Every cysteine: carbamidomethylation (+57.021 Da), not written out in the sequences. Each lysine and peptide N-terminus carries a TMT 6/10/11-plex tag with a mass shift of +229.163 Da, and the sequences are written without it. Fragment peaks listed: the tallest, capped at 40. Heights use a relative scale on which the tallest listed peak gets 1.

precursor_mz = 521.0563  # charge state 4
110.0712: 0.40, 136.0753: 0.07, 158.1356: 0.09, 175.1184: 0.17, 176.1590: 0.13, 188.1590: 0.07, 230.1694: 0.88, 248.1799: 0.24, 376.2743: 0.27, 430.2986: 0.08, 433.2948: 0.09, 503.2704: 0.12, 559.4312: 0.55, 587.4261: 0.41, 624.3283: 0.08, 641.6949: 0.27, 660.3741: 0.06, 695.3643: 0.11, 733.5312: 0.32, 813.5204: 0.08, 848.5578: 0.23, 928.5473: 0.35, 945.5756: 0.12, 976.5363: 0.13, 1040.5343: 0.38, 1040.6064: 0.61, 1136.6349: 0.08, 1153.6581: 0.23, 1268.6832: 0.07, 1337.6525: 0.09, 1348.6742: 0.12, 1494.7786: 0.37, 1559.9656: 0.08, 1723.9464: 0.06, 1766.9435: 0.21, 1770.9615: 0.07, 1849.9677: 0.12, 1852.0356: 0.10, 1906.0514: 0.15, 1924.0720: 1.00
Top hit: KPEDW[Trp->Kynurenin]DDKK
Reliability: probable, 90%
Not ruled out: none
Modified residues: oxidation to kynurenine on W5
Mass error: -0.7 ppm
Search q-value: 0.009
Peak assignments: tag ion 230.1694 | y1 376.2743 | a1 559.4312 | b1 587.4261 | y2 733.5312 | b3 813.5204 | y3 848.5578 | b4 928.5473 | y4-H2O 945.5756 | y5-NH3 1136.6349 | y5 1153.6581 | y6 1268.6832 | b7 1348.6742 | y8 1494.7786

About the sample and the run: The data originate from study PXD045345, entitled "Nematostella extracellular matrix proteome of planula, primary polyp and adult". Taxonomy: Nematostella vectensis. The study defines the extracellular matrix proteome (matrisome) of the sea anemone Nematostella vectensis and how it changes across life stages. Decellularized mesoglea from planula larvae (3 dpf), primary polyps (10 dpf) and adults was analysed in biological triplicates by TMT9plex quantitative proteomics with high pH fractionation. Sample conditions: material: decellularized mesoglea (extracellular matrix). Enzyme used for proteolysis: trypsin. The instrument in this experiment was Q Exactive.